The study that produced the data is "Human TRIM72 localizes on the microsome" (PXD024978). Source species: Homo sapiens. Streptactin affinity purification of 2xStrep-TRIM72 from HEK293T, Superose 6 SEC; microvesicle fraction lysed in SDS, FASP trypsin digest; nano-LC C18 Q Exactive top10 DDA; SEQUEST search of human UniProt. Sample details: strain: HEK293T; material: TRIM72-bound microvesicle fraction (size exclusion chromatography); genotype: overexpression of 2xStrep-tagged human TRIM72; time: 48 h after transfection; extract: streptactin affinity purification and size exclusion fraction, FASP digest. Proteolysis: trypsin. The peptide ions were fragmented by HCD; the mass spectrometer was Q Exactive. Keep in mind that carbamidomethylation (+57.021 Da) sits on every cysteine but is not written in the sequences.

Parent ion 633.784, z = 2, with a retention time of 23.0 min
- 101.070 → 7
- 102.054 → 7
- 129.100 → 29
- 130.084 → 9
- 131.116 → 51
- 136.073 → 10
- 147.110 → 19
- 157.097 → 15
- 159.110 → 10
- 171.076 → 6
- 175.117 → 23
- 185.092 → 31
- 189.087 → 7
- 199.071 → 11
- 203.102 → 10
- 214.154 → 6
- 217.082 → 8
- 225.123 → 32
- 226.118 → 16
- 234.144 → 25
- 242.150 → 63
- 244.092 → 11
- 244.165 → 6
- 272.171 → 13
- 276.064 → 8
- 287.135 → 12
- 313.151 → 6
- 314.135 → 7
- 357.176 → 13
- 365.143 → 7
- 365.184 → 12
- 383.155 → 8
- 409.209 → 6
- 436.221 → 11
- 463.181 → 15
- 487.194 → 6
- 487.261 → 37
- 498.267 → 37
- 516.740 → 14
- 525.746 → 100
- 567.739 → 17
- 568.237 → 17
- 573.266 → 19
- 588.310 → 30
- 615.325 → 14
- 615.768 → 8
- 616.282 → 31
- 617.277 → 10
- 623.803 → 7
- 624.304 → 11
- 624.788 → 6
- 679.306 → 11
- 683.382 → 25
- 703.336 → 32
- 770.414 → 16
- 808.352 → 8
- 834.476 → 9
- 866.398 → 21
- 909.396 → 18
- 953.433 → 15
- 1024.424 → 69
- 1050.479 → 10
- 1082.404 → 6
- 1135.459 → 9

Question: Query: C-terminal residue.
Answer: R, arginine.

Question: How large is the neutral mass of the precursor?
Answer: From (m/z − 1.00728) × 2 we get 1265.553 Da.

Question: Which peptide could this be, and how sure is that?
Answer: ESPSYDTPSQR
Confidence: very high

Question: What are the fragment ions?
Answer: Q immonium 101.070; a1 102.054; Y immonium 136.073; y1 175.117; a2 189.087; b2-H2O 199.071; b2 217.082; internal PSQ 313.151; b3 314.135; b4-H2O 383.155; internal PSYD 463.181; y4 487.261; y9-H2O++ 516.740; y9++ 525.746; y5 588.310; y6 703.336; y7 866.398; y8 953.433; y9 1050.479
Probably mixed in: LQDTENEAMSK (2+, m/z 633.29): y2 234.144; b2 242.150; b3 357.176; y3 365.184; y4 436.221; y6 679.306; y7 808.352; y8 909.396; y9 1024.424